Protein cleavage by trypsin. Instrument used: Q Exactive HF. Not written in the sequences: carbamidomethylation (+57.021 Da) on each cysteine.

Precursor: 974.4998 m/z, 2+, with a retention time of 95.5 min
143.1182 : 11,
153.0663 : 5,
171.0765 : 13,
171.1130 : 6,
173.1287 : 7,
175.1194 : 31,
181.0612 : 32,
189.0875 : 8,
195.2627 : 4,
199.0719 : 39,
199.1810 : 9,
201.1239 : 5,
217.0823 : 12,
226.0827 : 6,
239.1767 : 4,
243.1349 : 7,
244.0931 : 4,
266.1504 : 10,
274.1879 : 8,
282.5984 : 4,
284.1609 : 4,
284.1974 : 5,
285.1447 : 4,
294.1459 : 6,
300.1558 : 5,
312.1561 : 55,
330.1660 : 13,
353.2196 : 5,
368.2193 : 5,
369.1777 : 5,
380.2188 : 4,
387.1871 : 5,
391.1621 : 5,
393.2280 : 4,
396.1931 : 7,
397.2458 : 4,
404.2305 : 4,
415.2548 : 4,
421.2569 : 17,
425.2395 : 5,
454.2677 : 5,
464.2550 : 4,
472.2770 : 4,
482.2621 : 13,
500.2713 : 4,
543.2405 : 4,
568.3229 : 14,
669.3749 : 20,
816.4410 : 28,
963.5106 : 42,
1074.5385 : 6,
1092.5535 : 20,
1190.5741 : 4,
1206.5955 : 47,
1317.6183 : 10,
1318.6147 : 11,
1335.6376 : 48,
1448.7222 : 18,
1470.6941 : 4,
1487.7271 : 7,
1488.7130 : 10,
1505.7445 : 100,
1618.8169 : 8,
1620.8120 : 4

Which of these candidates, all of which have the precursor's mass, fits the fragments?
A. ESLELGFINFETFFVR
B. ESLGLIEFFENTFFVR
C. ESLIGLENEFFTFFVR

C

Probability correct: 0.99
Peak annotations: y1 +R 175.12 | y2 +V 274.19 | y3 +F 421.26 | y4 +F 568.32 | y5 +T 669.37 | y6 +F 816.44 | y7 +F 963.51 | y8 +E 1092.55 | y9 +N 1206.60 | y10 +E 1335.64 | y11 +L 1448.72 | y12 +G 1505.74 | y13 +I 1618.82 | b2 +ES 217.08 | b3 +L 330.17 | b5 +IG 500.27 | y3-17 404.23 | y8-18 1074.54 | y10-18 1317.62 | y10-17 1318.61 | y12-18 1487.73 | y12-17 1488.71 | b2-18 199.07 | b3-18 312.16 | b4-18 425.24 | b5-18 482.26 | a2 189.09 | a5 472.28 | internal IG-28 143.12 | internal IG 171.11 | internal SL-28 173.13 | internal SL 201.12 | internal EN-18 226.08 | internal LE 243.13 | internal EN 244.09 | internal LIG 284.20 | internal GLE 300.16 | internal NEF 391.16 | internal FFT 396.19